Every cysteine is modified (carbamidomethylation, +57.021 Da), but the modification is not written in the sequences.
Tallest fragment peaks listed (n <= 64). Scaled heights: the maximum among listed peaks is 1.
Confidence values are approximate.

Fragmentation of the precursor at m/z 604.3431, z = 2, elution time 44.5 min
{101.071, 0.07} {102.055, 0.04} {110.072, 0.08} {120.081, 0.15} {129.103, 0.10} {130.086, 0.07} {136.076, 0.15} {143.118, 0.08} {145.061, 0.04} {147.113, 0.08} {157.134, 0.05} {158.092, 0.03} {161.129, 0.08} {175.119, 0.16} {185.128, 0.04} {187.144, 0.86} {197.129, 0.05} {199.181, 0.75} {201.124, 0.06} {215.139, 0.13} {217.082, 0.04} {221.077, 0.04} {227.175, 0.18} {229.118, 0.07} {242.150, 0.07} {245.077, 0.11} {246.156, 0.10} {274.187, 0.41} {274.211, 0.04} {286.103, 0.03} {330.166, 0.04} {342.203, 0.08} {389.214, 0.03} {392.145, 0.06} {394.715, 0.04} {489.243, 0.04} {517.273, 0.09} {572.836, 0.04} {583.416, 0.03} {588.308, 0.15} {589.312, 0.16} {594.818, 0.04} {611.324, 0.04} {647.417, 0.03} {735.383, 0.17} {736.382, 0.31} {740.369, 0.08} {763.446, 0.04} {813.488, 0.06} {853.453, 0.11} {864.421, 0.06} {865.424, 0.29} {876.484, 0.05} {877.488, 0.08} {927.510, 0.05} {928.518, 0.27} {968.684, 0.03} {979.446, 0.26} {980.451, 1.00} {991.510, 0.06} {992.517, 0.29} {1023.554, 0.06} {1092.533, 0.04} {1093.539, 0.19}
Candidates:
1) LAGLLEELGHR, good, 90%
Modifications: none
Molecular formula: C53H90N16O16
Monoisotopic mass: 1206.6721 Da
Bonds covered: 6 of 10
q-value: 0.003
From protein: Putative amidase AmiC (amiC, P9WQ95)
Measured neutral mass: 1206.672 Da
Order not fixed by the main ion series: L1-A2, E7-H10
What each peak is: [(175.119, "y1"), (611.324, "y5"), (740.369, "y6"), (853.453, "y7"), (1023.554, "y9"), (185.128, "b2"), (242.150, "b3"), (158.092, "y1-NH3"), (157.134, "a2"), (102.055, "immonium E"), (110.072, "immonium H")]
Probable second peptide in the scan: LLDEFAQDVR, charge 2, m/z 603.31; its peaks: b2 227.175, y2 274.187, b3 342.203, y3 389.214, y4 517.273, y5 588.308, y6 735.383, y7 864.421, y8 979.446, y9 1092.533

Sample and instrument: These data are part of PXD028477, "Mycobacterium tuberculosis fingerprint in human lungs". Species listed for the study: Homo sapiens and Mycobacterium tuberculosis H37Rv. The sample: material: exhaled breath condensate; extract: total protein, trypsin digest. The proteins had been digested by trypsin. Spectra from Q Exactive HF-X.